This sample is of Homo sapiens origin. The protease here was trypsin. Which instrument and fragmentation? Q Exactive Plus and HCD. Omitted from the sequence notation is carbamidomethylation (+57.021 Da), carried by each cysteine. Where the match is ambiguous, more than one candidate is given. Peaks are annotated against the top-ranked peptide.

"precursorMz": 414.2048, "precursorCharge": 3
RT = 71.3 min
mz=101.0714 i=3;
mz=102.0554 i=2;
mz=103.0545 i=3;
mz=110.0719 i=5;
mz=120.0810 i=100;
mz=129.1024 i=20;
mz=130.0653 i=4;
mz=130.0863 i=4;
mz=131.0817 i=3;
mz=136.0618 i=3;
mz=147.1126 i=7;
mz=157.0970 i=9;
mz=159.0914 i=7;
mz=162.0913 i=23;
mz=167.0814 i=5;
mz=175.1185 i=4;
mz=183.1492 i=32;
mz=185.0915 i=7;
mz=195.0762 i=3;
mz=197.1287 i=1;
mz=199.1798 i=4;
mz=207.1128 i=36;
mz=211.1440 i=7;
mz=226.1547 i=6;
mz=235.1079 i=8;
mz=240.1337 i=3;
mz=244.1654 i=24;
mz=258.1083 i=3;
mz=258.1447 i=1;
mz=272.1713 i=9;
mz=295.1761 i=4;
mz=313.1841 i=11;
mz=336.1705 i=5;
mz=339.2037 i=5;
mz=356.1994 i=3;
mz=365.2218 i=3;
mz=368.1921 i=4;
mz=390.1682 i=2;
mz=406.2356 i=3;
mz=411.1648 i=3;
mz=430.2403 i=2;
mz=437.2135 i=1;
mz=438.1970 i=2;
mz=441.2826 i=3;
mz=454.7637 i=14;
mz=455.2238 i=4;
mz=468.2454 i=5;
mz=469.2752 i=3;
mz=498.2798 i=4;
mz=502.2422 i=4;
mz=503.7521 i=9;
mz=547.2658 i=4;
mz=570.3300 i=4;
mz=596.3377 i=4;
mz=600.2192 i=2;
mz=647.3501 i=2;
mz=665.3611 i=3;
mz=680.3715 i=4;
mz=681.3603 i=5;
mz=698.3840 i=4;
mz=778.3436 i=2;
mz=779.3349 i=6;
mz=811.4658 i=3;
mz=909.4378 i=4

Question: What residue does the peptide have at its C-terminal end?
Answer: Lysine, written K.

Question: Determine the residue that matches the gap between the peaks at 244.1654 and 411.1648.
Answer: The difference is 166.9994, which corresponds to serine (S) with phosphorylation, residue mass 166.9984.

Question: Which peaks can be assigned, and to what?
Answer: y1 +K 147.1126, y2 +P 244.1654, y3 +S[Phospho] 411.1648, y7 909.4378, y7++ 455.2238, y8++ +P 503.7521, y8+++ 336.1705, y9++ +S 547.2658, b2 +FS 235.1079, y1-H2O 129.1024, y1-NH3 130.0863, y2-H2O 226.1547, y3-H3PO4 313.1841, y3-H3PO4++ 157.0970, y4-H3PO4 441.2826, y5-H3PO4 570.3300, y6-H3PO4 698.3840, y6-H2O 778.3436, y6-NH3 779.3349, y6-NH3++ 390.1682, y7-H3PO4 811.4658, y7-H3PO4++ 406.2356, y8-H3PO4++ 454.7637, y9-H3PO4++ 498.2798, a2 207.1128, int SP-H2O 167.0814, int PI-CO 183.1492, int SP 185.0915, int PI 211.1440, int EK-H2O 240.1337, int QE 258.1083, int EK 258.1447, int PIQ 339.2037, int PIQE 468.2454, int PIQEK 596.3377, imm. Q 101.0714, imm. E 102.0554, imm. F 120.0810

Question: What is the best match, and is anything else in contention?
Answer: FSPIQEKS[Phospho]PK
Probability correct: 99%